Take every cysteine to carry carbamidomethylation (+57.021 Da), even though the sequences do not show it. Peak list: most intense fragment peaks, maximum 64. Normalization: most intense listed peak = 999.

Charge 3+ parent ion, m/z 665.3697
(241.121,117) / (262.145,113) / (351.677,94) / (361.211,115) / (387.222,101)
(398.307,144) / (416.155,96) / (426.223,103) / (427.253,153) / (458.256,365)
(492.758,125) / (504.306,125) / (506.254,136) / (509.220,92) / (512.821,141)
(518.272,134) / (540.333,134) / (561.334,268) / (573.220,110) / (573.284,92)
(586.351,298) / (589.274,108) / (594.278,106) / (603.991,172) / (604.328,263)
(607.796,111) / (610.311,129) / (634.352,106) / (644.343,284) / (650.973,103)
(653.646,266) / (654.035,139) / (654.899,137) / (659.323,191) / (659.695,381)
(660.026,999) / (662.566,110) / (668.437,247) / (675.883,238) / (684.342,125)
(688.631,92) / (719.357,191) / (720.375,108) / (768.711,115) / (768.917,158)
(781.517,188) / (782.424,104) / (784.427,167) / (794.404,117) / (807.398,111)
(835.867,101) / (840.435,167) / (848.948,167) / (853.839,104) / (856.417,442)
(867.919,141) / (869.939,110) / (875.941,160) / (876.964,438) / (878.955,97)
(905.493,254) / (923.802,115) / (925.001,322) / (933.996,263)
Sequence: KLALEILKDNPDWPVDK
Assignment confidence: 99%
Close rivals: none
Modified residues: none
Chemical formula: C92H148N22O27
Theoretical neutral mass: 1993.0884 Da
Share of listed intensity explained: 35%
Order not shown by the fragments: K1-L2, A3-E5, K8-D9, P11-D12, V15-K17
Fragment matches: {"361.21": "y3+", "458.26": "y4+", "644.34": "y5+", "856.42": "y7+", "720.38": "y12++", "876.96": "y15++", "668.44": "b6+", "781.52": "b7+", "512.82": "b9++", "675.88": "b12++", "768.92": "b13++", "925.00": "y16-NH3++", "504.31": "b9-NH3++", "561.33": "b10-NH3++", "659.70": "parent-NH3+++", "427.25": "int(LALE)"}

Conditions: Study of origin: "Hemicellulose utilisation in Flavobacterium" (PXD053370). The origin of the sample is Flavobacterium sp. F52. Conditions of this sample: strain: DSM2064 (UW101); material: whole cells; medium: minimal A medium with xyloglucan. Protease used: trypsin. The instrument in this experiment was Orbitrap Fusion.